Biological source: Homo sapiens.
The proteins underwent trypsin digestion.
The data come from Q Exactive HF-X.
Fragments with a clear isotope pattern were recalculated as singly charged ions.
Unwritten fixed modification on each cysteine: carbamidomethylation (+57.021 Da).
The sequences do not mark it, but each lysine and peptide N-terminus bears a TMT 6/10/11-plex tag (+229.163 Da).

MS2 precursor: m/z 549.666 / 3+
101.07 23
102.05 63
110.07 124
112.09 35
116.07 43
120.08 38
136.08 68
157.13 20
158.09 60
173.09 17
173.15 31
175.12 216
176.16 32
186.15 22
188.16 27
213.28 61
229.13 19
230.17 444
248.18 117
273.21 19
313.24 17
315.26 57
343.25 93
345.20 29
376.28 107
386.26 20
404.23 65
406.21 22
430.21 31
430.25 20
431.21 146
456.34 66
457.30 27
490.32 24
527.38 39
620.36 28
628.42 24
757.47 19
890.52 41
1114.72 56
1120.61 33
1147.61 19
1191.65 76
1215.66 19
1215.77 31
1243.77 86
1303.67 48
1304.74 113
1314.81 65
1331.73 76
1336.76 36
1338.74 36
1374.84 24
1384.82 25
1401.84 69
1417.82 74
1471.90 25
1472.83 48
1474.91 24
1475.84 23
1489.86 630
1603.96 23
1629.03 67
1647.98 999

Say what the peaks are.
175.12 is y1, 404.23 is y4, 890.52 is y6, 1120.61 is y8, 1191.65 is y9, 1304.74 is y10, 343.25 is b1, 456.34 is b2, 527.38 is b3, 628.42 is b4, 757.47 is b5, 1114.72 is b6, 1243.77 is b7, 1314.81 is b8, 1401.84 is b9, 158.09 is y1-17, 229.13 is y2-17, 315.26 is a1, 1215.77 is a7, 102.05 is Imm-E, 112.09 is Imm-R-17, 230.17 is whole tag

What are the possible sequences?
LLATEKEASAR (99%)

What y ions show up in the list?
y1, y4, y6, y8, y9 and y10.

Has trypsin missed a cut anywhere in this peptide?
Cleavage did not occur after K6; the total is 1.